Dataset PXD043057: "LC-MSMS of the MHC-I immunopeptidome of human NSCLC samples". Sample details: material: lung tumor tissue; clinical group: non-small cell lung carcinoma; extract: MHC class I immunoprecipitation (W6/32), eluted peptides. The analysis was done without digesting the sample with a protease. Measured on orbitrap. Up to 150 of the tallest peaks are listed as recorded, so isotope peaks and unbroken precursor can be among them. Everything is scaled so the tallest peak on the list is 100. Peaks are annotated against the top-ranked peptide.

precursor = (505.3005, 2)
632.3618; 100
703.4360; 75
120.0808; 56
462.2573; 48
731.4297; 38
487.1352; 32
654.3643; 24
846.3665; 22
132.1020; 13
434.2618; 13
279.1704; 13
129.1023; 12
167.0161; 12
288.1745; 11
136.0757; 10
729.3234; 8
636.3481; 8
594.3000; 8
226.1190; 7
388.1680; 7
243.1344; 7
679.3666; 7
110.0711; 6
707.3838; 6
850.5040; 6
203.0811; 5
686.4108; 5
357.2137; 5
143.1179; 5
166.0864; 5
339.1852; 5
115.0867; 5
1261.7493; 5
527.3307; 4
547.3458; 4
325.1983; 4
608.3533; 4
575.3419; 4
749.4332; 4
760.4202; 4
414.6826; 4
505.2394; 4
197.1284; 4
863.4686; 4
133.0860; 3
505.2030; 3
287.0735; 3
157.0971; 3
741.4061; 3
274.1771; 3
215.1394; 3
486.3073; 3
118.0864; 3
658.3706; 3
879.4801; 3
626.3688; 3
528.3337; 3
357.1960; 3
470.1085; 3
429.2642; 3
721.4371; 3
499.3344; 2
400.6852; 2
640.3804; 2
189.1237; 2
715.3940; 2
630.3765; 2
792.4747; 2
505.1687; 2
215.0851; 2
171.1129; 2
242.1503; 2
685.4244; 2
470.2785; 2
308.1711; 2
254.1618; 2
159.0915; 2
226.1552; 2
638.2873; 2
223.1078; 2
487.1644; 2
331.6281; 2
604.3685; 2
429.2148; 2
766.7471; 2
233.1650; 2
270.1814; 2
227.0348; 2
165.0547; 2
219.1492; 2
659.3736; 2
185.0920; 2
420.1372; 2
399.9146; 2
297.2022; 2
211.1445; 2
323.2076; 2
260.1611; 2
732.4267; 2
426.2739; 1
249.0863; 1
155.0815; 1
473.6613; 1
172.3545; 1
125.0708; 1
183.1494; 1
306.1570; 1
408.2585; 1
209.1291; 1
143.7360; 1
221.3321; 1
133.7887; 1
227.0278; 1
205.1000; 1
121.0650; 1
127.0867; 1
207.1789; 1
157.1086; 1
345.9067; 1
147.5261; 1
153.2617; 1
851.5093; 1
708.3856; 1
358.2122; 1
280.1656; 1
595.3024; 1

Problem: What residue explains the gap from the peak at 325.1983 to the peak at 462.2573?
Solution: A difference of 137.0590 is observed; it matches histidine (H), residue mass 137.0589.

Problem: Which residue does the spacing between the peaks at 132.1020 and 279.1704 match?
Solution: The residue matching the gap of 147.0684 is phenylalanine (F), residue mass 147.0684.

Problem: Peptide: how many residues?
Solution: Residue count: 9.

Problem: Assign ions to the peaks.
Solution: 632.3618 = b(6); 703.4360 = a(7); 120.0808 = immonium F; 462.2573 = b(4); 731.4297 = b(7); 132.1020 = y(1); 434.2618 = a(4); 279.1704 = y(2); 129.1023 = int(GV-28); 288.1745 = b(5)^2+; 110.0711 = immonium H; 357.2137 = b(7)-18^2+; 143.1179 = int(LG-28); 547.3458 = a(5); 325.1983 = b(3); 575.3419 = b(5); 157.0971 = int(GV); 171.1129 = int(LG); 308.1711 = b(3)-17; 254.1618 = b(2); 604.3685 = a(6); 270.1814 = int(LGV); 297.2022 = a(3); 732.4267 = b(7) iso1; 306.1570 = int(PAH)

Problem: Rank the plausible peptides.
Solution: RPAHLGVFL
Est. probability: 0.99
Alternative assignments: nothing close

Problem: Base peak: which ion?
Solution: That's b(6) at m/z 632.3618, in other words the first 6 residues (RPAHLG), charge 1+.

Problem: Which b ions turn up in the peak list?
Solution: b2, b3, b4, b5, b6 and b7.

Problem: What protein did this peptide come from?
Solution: Rho guanine nucleotide exchange factor 11 (ARHGEF11, O15085), residues 320 to 328.